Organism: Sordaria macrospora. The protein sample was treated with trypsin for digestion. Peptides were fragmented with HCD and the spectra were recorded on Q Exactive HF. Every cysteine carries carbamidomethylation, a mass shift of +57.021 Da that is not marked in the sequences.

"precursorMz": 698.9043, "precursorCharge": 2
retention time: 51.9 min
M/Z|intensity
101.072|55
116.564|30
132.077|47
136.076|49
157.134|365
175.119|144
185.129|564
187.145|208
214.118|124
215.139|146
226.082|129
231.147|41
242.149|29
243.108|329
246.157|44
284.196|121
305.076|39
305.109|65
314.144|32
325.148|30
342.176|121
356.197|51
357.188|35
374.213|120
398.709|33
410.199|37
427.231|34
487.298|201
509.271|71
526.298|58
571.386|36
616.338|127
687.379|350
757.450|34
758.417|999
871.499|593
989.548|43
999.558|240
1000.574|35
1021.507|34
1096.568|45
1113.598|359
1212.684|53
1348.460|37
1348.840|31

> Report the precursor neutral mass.
1395.794 Da; that is (m/z − 1.00728) times 2.

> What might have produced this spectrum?
ALVNQIAAEIQAR
Assignment confidence: 0.99

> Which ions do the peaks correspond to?
| m/z | ion |
|---|---|
| 758.417 | y7 |
| 871.499 | y8 |
| 185.129 | b2 |
| 157.134 | a2 |
| 1113.598 | y10 |
| 687.379 | y6 |
| 243.108 | int(NQ) |
| 999.558 | y9 |
| 487.298 | y4 |
| 175.119 | y1 |
| 616.338 | y5 |
| 214.118 | int(VN) |
| 284.196 | b3 |
| 342.176 | int(VNQ) |
| 374.213 | y3 |
| 509.271 | b5-17 |
| 526.298 | b5 |
| 101.072 | imm. Q |
| 1096.568 | y10-17 |
| 246.157 | y2 |
| 357.188 | y3-17 |
| 427.231 | int(NQIA) |
| 242.149 | int(QI) |

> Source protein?
DEAD/DEAH box helicase (SMACR_01134, A0A8S8ZM46), residues 788 to 800.